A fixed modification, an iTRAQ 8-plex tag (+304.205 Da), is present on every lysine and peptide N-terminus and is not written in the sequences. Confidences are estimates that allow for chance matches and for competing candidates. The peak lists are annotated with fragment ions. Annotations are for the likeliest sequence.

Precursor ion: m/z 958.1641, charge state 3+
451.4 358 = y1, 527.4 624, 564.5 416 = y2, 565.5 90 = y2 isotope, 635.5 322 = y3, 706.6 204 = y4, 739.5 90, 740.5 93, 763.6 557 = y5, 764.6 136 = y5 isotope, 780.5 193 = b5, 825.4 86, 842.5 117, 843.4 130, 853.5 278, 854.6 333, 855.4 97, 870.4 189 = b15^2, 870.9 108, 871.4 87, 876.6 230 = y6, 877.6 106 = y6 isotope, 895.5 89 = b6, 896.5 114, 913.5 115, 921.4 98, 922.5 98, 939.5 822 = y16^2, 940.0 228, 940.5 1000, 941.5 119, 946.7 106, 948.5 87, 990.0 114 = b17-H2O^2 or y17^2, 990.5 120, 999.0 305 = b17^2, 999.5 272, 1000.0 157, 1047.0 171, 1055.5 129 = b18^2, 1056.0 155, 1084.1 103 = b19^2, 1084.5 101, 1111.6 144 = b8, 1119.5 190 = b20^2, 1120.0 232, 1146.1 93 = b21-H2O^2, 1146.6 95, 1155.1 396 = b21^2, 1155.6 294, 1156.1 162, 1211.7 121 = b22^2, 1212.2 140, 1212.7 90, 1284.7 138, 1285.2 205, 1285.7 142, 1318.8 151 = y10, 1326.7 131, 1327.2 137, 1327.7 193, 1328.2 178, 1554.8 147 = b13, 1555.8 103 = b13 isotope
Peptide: AFSAVDTDGN(+0.98)GTINAQELGAALK
Reliability: moderate
Competing matches: none

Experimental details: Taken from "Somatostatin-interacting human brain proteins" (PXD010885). The sample is from Homo sapiens. Streptavidin bead capture with biotinylated SST baits, acidic elution, TCEP reduction, 4-vinylpyridine alkylation, trypsin digestion, iTRAQ 8-plex labelling, pooled; C18 or high pH fractionation; nanoLC C18 on Orbitrap Fusion, SPS-MS3 (CID MS2, HCD MS3). Sample details: material: brain frontal lobe extract; clinical group: non-dementia postmortem; extract: streptavidin affinity capture eluate with biotinylated somatostatin peptide baits; mixed baits: SST28, SST14, SST14Δ7–10 control. Proteins were cut into peptides with trypsin. Mass spectrometer Orbitrap Fusion ETD, fragmentation CID. Fragments were measured at unit resolution, so match them within 0.5 m/z.